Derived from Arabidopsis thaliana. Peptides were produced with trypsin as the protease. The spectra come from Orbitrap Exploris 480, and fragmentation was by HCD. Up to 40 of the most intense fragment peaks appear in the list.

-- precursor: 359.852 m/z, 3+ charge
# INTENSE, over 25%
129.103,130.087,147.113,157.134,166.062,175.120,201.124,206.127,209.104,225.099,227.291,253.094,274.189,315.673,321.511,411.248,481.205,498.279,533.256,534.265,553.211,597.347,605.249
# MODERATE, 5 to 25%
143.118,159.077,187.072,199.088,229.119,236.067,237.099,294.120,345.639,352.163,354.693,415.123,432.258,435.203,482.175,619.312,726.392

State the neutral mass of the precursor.
1076.534 Da, obtained as 3 × (m/z − 1.00728).

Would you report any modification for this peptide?
No, none to report.

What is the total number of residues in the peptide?
Length: 9 residues.

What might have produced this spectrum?
DHVEVSHVR
Estimated confidence: very high, 99%

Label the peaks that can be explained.
ion	m/z
y1	175.120
b2	253.094
y4	498.279
y2	274.189
a2	225.099
y3++	206.127
b4	481.205
y8+++	321.511
y3	411.248
y5	597.347
b3	352.163
y6	726.392
y6-H2O++	354.693